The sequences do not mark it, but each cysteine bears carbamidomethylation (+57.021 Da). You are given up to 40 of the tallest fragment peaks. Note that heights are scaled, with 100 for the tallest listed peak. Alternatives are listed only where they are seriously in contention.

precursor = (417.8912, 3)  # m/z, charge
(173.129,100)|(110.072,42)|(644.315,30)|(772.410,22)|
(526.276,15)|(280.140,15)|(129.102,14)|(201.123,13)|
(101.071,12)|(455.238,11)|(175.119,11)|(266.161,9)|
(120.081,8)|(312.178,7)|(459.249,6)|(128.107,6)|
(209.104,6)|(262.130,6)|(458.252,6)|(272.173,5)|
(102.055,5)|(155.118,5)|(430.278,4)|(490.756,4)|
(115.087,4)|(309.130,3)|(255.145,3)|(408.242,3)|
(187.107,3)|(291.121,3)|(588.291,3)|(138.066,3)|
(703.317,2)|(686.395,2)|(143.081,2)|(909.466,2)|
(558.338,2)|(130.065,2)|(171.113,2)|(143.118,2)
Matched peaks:
175.12: y1 +R
272.17: y2 +P
458.25: y3 +W
644.32: y5 +GE
772.41: y6 +K
909.47: y7 +H
455.24: y7²⁺
526.28: y9²⁺ +AA
201.12: b2 +TV
490.76: b9²⁺
255.15: y2-NH3
173.13: a2
115.09: internal AA-CO
143.08: internal AA
143.12: internal VA-CO
171.11: internal VA
209.10: internal AH
266.16: internal HK
280.14: internal AAH
102.06: E immonium
110.07: H immonium
Ranked matches:
1. TVAAHKGEWPR | very strong
Modified residues: none; Formula: C56H86N18O15; Intensity explained: 77%; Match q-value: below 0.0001; From protein: Uncharacterized protein (LtaPh_3510900, A0A640KU04); Organism: Leishmania tarentolae; Measured neutral mass: 1250.652 Da; Order not fixed by the main ion series: T1-V2, G7-E8
Likely also present: GNHVAADEFHR (3+, m/z 418.20): b3 309.13, y2 312.18, y3 459.25, y4 588.29, y5 703.32

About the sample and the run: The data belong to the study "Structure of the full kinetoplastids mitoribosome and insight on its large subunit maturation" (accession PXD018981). The study's record names Leishmania tarentolae and Trypanosoma cruzi cruzi. The protease used was trypsin. Measured on Q Exactive (HCD).